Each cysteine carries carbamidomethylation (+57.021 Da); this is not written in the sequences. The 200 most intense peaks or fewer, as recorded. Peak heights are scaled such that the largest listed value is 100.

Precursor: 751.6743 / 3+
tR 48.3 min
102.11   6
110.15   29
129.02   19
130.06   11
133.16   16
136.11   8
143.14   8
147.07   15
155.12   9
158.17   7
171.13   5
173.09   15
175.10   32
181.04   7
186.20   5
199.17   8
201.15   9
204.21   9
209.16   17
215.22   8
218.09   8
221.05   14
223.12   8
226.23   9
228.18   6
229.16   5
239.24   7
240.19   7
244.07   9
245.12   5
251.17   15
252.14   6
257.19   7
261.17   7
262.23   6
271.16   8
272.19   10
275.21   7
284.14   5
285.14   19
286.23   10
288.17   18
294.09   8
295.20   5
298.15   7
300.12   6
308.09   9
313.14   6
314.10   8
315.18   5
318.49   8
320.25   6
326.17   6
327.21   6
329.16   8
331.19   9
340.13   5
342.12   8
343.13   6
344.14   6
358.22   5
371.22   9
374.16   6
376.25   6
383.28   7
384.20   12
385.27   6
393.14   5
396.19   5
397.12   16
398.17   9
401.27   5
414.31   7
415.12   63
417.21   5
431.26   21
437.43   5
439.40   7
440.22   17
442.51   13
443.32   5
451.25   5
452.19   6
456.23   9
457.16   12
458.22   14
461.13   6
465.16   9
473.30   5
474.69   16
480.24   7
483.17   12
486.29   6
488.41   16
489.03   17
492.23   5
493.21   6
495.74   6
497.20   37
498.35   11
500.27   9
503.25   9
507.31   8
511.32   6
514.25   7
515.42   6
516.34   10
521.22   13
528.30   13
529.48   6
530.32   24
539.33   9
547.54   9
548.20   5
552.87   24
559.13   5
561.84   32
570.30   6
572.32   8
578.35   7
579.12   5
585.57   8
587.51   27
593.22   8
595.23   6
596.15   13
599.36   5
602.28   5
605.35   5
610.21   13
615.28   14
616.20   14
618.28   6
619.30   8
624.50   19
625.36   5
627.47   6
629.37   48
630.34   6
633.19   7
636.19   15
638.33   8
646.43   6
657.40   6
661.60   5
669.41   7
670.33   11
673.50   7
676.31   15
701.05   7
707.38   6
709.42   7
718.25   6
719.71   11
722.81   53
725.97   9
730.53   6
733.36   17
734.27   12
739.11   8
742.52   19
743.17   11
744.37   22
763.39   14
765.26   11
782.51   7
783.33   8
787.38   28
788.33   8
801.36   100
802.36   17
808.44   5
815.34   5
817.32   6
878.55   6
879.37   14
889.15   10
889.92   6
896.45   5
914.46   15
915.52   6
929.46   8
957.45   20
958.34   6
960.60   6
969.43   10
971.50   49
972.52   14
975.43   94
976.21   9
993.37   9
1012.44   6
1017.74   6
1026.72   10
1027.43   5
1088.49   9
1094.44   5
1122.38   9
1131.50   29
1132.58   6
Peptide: unknown

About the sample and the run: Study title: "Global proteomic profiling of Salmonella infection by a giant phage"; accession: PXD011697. Taxonomy: Salmonella phage SPN3US. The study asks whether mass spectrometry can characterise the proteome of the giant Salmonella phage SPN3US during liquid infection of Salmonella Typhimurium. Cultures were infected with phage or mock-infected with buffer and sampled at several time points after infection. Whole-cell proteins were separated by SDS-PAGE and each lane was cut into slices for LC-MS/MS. The proteins had been digested by trypsin. Analysis was carried out on Orbitrap Fusion Lumos. Expect fragment mass errors of up to 0.5 m/z.